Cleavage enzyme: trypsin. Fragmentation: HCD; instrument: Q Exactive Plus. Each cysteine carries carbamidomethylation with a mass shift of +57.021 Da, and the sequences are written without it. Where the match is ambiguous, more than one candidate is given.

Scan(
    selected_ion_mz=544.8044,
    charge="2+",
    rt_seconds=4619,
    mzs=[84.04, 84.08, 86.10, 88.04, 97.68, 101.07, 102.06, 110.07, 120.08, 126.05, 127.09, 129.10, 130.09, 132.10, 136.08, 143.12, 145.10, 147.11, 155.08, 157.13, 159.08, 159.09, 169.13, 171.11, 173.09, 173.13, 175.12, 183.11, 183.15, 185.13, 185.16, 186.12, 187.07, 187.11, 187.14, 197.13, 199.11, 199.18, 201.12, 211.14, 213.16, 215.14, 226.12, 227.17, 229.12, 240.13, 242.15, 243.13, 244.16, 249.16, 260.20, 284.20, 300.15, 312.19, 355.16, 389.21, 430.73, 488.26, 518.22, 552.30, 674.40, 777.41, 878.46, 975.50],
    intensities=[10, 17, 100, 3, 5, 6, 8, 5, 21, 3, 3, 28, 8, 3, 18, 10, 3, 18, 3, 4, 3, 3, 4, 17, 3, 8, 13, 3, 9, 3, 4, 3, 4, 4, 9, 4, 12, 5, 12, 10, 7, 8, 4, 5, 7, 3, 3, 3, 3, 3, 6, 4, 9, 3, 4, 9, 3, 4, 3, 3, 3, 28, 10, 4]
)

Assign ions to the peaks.
84.04 E-H2O immonium; 84.08 K-NH3 immonium; 86.10 L/I immonium; 101.07 Q immonium; 102.06 E immonium; 129.10 y(1)-H2O; 130.09 y(1)-NH3; 136.08 Y immonium; 147.11 y(1); 171.11 int(PT-CO); 183.15 a(2); 199.11 int(PT); 211.14 b(2); 226.12 int(PQ); 260.20 y(2); 284.20 a(3); 312.19 b(3); 355.16 int(PQE); 389.21 y(6)^2+; 430.73 y(7)-H2O^2+; 488.26 y(8)^2+; 518.22 int(PQEY); 552.30 y(4); 777.41 y(6); 878.46 y(7); 975.50 y(8)

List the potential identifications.
LPTPQEYLK
Confidence in the match: 99%

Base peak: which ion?
Peak at m/z 86.10, assigned L/I immonium: the immonium ion of leucine or isoleucine.

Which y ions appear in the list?
y1, y2, y4, y6, y7 and y8.

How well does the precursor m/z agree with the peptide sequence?
The theoretical m/z is 544.8030, which gives an error of +2.6 ppm.